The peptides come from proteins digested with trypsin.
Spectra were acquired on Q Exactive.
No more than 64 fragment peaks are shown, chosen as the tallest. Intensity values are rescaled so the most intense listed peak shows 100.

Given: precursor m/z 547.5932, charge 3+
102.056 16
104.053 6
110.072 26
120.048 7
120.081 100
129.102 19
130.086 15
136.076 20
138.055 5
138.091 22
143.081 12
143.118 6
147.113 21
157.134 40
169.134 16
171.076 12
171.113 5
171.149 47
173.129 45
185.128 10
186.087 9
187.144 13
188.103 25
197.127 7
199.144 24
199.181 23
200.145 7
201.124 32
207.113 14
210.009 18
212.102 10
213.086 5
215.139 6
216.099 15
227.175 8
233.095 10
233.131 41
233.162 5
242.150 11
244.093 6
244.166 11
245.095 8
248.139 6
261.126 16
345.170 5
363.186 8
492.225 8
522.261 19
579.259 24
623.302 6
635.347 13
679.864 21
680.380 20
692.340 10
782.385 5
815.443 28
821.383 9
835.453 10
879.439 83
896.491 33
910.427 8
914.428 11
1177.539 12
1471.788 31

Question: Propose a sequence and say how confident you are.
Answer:
- LQSGTGFEELSESEK - 0.99

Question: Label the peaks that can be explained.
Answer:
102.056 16 imm E
104.053 6 unassigned
110.072 26 unassigned
120.048 7 unassigned
120.081 100 imm F
129.102 19 y(1)-H2O
130.086 15 y(1)-NH3
136.076 20 unassigned
138.055 5 unassigned
138.091 22 unassigned
143.081 12 unassigned
143.118 6 unassigned
147.113 21 y(1)
157.134 40 unassigned
169.134 16 unassigned
171.076 12 unassigned
171.113 5 unassigned
171.149 47 unassigned
173.129 45 unassigned
185.128 10 unassigned
186.087 9 unassigned
187.144 13 unassigned
188.103 25 unassigned
197.127 7 unassigned
199.144 24 unassigned
199.181 23 unassigned
200.145 7 unassigned
201.124 32 unassigned
207.113 14 unassigned
210.009 18 unassigned
212.102 10 unassigned
213.086 5 unassigned
215.139 6 unassigned
216.099 15 unassigned
227.175 8 unassigned
233.095 10 unassigned
233.131 41 unassigned
233.162 5 unassigned
242.150 11 b(2)
244.093 6 unassigned
244.166 11 unassigned
245.095 8 unassigned
248.139 6 unassigned
261.126 16 unassigned
345.170 5 y(3)-H2O
363.186 8 y(3)
492.225 8 y(4)
522.261 19 unassigned
579.259 24 y(5)
623.302 6 unassigned
635.347 13 unassigned
679.864 21 unassigned
680.380 20 unassigned
692.340 10 y(6)
782.385 5 unassigned
815.443 28 unassigned
821.383 9 y(7)
835.453 10 unassigned
879.439 83 unassigned
896.491 33 unassigned
910.427 8 unassigned
914.428 11 unassigned
1177.539 12 unassigned
1471.788 31 unassigned

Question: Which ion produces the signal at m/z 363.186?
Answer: The peak at m/z 363.186 belongs to y(3), i.e. the last 3 residues (SEK), charge 1+.

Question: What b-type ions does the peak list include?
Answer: b2.